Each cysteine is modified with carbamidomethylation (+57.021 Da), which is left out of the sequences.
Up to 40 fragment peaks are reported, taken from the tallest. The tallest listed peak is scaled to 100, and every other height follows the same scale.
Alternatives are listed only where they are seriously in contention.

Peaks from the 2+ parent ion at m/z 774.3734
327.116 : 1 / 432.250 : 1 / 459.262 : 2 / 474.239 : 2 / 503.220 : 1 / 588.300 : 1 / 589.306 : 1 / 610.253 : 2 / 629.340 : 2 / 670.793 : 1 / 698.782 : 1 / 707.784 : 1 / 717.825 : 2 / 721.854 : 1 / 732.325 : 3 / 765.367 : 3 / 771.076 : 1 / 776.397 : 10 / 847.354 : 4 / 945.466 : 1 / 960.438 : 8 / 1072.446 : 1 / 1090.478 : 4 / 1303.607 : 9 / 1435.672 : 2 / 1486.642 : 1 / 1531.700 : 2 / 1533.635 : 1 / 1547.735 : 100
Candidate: IMK[hydroxyisobutyryl]ELDEEGNQR, probability 90%
Modifications: hydroxyisobutyrylation on K3 | Calculated monoisotopic mass: 1546.7297 Da | Mass error: +1.6 ppm | Backbone bonds with an ion: 8 of 11 | Organism: Mus musculus | Precursor neutral mass: 1546.732 Da | Residues whose order the peaks leave open: G9-R12
Peak assignments: b3 459.26, y4 474.24, b4 588.30, y11++ 717.83, y6 732.33, p-H2O++ 765.37, y7 847.35, b7 945.47, y8 960.44, y9-NH3 1072.45, y10 1303.61, p 1547.74

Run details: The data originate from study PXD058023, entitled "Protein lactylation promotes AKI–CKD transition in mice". Source species: Mus musculus. Kidney tissue ground in liquid nitrogen and lysed in 8 M urea with deacetylase inhibitors (NAM, TSA). Proteins reduced with DTT, alkylated with iodoacetamide and digested with trypsin. Lactyl-lysine peptides enriched, analysed by LC-MS/MS on a timsTOF Pro. Experimental condition: material: kidney. The peptides result from digestion with trypsin. The measurements were made on timsTOF Pro. Multiply charged fragments may be listed at their singly charged m/z, since the data were charge-deconvoluted.